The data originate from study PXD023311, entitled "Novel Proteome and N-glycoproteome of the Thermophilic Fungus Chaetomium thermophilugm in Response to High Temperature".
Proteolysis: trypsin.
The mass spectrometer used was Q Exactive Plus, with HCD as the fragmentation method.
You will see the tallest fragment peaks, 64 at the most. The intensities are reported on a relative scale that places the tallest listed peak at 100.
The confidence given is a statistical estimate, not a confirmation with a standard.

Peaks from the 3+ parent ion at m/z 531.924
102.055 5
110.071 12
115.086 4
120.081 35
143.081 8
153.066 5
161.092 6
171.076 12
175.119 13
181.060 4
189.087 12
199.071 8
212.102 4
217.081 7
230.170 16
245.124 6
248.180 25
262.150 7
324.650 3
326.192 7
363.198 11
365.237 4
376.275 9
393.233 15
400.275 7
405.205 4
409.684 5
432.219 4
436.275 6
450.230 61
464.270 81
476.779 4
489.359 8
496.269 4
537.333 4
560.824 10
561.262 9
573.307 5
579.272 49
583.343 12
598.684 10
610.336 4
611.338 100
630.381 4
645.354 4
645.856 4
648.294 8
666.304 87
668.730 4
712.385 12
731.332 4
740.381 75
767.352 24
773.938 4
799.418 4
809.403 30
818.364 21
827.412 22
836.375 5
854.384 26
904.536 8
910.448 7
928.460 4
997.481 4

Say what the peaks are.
{"175.119": "y1 +R", "262.150": "y2 +S", "363.198": "y3 +T", "450.230": "y4 +S", "579.272": "y5 +E", "666.304": "y6 +S", "767.352": "y7 +T", "854.384": "y8 +S", "393.233": "b1 +[+229.1629]-Y", "464.270": "b2 +A", "611.338": "b3 +F", "740.381": "b4 +E", "827.412": "b5 +S", "928.460": "b6 +T", "245.124": "y2-NH3", "432.219": "y4-H2O", "561.262": "y5-H2O", "648.294": "y6-H2O", "324.650": "y6-H2O++", "836.375": "y8-H2O", "809.403": "b5-H2O", "910.448": "b6-H2O", "997.481": "b7-H2O", "365.237": "a1", "436.275": "a2", "583.343": "a3", "712.385": "a4", "799.418": "a5", "161.092": "int. ST-CO", "171.076": "int. ST-H2O", "189.087": "int. ST", "199.071": "int. ES-H2O", "217.081": "int. ES", "102.055": "E immonium", "120.081": "F immonium", "230.170": "whole tag"}

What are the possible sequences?
[+229.1629]-YAFESTSESTSR - almost certain

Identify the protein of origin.
Guanine nucleotide exchange factor synembryn-like protein (CTHT_0058870, G0SCZ0, Chaetomium thermophilum), residues 40 to 51.